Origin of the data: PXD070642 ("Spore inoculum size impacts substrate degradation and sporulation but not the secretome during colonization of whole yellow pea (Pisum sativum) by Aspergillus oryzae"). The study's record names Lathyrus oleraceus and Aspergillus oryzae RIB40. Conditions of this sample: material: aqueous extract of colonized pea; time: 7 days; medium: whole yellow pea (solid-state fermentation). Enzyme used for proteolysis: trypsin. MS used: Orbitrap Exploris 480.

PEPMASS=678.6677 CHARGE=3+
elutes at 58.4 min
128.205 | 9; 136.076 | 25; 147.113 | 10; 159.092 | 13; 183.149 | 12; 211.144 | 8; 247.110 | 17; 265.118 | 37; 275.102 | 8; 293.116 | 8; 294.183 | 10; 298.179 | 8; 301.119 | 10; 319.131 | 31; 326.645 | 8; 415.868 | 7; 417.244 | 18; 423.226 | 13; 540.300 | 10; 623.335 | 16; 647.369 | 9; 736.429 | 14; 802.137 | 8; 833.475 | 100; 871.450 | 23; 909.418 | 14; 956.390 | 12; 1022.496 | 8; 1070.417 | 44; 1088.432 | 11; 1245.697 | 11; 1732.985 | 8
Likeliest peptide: EYSANSHGGANIPLSLEFK
Estimated confidence: very strong
Alternatives: nothing close
Modified residues: none
Molecular formula: C90H136N24O30
Mass error: -2.0 ppm
Matched intensity: 72%
Cleavages seen: 9 of 18
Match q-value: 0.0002
From protein: DNA, SC113 (AO090113000062, Q2U5P2)
Species: Aspergillus oryzae
Measured neutral mass: 2032.981 Da
Fragment ions:
136.076: imm Y
147.113: y1
183.149: IP-CO internal
211.144: IP internal
265.118: a2
275.102: b2-H2O
293.116: b2
294.183: y2
298.179: PLS internal
417.244: y7++
423.226: y3
623.335: y5
736.429: y6
833.475: y7
871.450: y17++
956.390: b10-H2O
1070.417: b11-H2O
1088.432: b11
1245.697: y12